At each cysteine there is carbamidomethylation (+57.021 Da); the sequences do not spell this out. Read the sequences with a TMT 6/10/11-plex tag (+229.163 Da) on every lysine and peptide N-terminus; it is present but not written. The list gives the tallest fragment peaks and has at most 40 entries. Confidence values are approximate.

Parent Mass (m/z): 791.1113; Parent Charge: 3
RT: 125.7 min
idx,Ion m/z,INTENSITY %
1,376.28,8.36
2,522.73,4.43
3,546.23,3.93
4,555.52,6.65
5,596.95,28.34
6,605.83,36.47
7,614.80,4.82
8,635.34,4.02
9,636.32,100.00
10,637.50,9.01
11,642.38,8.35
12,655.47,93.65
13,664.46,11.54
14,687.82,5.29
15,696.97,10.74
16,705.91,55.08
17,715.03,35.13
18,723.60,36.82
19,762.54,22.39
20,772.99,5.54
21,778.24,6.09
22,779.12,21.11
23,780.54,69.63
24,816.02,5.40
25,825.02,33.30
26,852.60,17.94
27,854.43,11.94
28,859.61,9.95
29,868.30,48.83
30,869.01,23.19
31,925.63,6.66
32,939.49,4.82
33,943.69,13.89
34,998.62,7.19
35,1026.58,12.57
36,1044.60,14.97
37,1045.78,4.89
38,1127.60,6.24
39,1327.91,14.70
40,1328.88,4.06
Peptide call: LLADPISSTTVTYGSPYK, probability 99%
Modified residues: only the fixed ones | Precursor error: +1.4 ppm | Cleavages seen: 10 of 17 | From protein: Uncharacterized protein (PAPYR_3215, A0ABQ8UQ57)
Annotation: y3 at 636.32; b11-H2O++ at 655.47; y5 at 780.54; b12-H2O++ at 705.91; b15++ at 868.30; y4 at 723.60; b10-H2O++ at 605.83; b12++ at 715.03; b14++ at 825.02; y5-H2O at 762.54; b6 at 852.60; y7 at 1044.60; b11 at 1327.91; y6 at 943.69; b8 or y7-H2O at 1026.58; b11++ or y10-H2O++ at 664.46; b15-H2O++ at 859.61; y3 isotope at 637.50; y1 at 376.28; b4 at 642.38; y6-H2O at 925.63; b9-H2O++ at 555.52; b9 at 1127.60; b14-H2O++ at 816.02; y7 isotope at 1045.78; b7 at 939.49; y7++ at 522.73; b11 isotope at 1328.88

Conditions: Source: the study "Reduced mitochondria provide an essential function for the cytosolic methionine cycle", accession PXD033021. Species: Paratrimastix pyriformis. The sample: material: cells; tmt channels: differential centrifugation subcellular fractions (LOPIT). Proteins were cut into peptides with trypsin. Acquired on Orbitrap Fusion with CID. Expect fragment mass errors of up to 0.5 m/z.